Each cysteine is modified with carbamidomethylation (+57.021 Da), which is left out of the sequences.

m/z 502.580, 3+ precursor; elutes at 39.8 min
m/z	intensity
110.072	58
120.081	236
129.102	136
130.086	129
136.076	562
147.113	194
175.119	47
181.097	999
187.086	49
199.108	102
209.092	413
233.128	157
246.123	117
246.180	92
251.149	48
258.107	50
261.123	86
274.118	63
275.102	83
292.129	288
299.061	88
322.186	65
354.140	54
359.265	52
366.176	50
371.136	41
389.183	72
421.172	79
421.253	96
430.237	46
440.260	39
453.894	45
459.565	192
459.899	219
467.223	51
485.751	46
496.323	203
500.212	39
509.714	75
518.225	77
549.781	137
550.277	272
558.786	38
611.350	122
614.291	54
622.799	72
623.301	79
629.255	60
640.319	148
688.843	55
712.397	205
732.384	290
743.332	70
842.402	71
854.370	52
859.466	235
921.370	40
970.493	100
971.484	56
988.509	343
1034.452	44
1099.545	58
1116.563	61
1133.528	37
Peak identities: y1 (147.113); y2 (246.180); y3 (359.265); y4 (496.323); y5 (611.350); y6 (712.397); y7 (859.466); y7++ (430.237); y8 (988.509); y9 (1116.563); y9++ (558.786); y10++ (640.319); y11++ (688.843); y11+++ (459.565); b4 (518.225); y1-H2O (129.102); y1-NH3 (130.086); y8-H2O (970.493); y8-NH3 (971.484); y8-H2O++ (485.751); y9-NH3 (1099.545); y9-H2O++ (549.781); y9-NH3++ (550.277); b2-H2O (209.092); b4-H2O (500.212); b5-H2O (629.255); a2 (199.108); internal-PY-CO (233.128); internal-HL (251.149); internal-QE (258.107); internal-PY (261.123); internal-YQ (292.129); internal-TDH (354.140); internal-DHL (366.176); internal-PYQ (389.183); internal-YQE (421.172); internal-TDHL (467.223); imm H (110.072); imm F (120.081); imm Y (136.076); y11+++ isotope (459.899)
Peptide matches:
1. (ac)-SPYQEFTDHLVK (prob. 0.99)
Modifications: acetylation on the N-terminus; Theoretical neutral mass: 1504.7198 Da; Cleavages seen: 11 of 11; Organism: Homo sapiens; Precursor neutral mass: 1504.718 Da; Residues whose order the peaks leave open: none

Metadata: The biological source of the sample is Homo sapiens. The digestion used trypsin. Dissociation method: HCD.